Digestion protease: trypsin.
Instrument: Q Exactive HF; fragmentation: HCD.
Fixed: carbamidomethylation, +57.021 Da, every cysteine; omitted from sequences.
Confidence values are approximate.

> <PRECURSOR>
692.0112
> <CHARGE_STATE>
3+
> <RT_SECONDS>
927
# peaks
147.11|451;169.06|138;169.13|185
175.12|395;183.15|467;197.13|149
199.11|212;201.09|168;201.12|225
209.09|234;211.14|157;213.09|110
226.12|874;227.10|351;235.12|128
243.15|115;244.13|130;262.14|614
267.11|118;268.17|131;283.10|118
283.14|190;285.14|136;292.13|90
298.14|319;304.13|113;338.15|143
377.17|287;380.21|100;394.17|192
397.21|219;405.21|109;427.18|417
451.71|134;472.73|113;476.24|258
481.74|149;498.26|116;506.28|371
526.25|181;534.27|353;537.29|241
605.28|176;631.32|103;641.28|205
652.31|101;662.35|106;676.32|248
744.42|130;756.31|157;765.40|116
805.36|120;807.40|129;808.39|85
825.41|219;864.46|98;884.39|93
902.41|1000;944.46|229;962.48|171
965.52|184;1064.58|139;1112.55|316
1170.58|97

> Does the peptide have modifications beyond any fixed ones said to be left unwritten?
No, none.

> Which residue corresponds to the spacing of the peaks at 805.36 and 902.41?
Observed difference: 97.05. Matching residue: proline (P). Residue mass: 97.05.

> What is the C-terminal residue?
Lysine (K).

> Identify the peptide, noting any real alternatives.
EGNKPVAEHPLPEAEVDDK
Reliability: 0.99

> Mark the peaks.
ion	m/z
y8	902.41
y2	262.14
y1	147.11
internal PEAE	427.18
internal PVAEH	534.27
internal PEA	298.14
y10	1112.55
y3	377.17
y4	476.24
y6	676.32
internal PVAE	397.21
b8	825.41
internal PEAEVD	641.28
y7-H2O²⁺	394.17
internal PEAEV	526.25
y5	605.28
b9	962.48
b9²⁺	481.74
internal AEH	338.15
b2-H2O	169.06
y8²⁺	451.71
internal PVA	268.17
y2-H2O	244.13
b8-H2O	807.40
y7	805.36
b3-H2O	283.10
b9-H2O²⁺	472.73
internal PVAEHP	631.32
y8-H2O	884.39
b8-NH3	808.39